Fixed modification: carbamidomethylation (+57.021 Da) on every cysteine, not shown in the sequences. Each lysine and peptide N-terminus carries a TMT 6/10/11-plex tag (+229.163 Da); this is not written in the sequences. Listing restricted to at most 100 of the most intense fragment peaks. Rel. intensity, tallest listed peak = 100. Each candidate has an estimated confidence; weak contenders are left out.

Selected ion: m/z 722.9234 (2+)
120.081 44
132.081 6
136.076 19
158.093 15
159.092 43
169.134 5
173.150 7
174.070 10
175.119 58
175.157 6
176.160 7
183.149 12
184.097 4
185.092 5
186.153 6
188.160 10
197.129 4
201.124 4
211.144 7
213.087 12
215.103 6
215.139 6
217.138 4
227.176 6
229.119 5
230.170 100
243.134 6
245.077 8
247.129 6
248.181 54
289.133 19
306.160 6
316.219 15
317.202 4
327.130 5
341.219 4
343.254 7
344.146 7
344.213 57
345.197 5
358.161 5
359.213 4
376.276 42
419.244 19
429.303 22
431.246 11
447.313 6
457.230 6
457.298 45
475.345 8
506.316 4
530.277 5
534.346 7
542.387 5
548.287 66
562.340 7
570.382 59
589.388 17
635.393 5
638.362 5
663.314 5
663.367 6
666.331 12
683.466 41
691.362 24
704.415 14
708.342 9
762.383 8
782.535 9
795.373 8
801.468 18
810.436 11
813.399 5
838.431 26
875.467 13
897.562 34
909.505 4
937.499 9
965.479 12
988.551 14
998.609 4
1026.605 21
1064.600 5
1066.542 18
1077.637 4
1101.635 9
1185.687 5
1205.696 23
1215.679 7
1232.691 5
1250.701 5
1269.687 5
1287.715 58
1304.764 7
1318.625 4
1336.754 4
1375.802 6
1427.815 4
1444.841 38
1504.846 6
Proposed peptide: NLLIVDEIMR (prob. 50%); alternatively NILLVDEIMR (prob. 50%)
Precursor neutral mass: 1443.832 Da
Fragment annotation (first sequence):
230.170: cleaved tag
548.287: y4+
570.382: b3+
175.119: y1+
344.213: b1+
457.298: b2+
683.466: b4+
1444.841: parent+
897.562: b6+
429.303: a2+
1026.605: b7+
289.133: y2-NH3+
419.244: y3+
158.093: y1-NH3+
316.219: a1+
988.551: y8+
875.467: y7+
782.535: b5+
1101.635: y9+
762.383: y6+
344.146: internal-VDE
306.160: y2+
457.230: internal-IVDE
542.387: a3+
663.314: y5+
530.277: y4-H2O+
358.161: internal-DEI
998.609: a7+

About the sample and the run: Sample conditions: organism: Eulimnogammarus verrucosus; material: whole body; mixed conditions: heat shock (24.6 °C, 24 h), control 6 °C before and after exposition, pooled reference. The digesting enzyme was trypsin. For these measurements the instrument was Q Exactive. Multiply charged fragments may be listed at their singly charged m/z, since the data were charge-deconvoluted.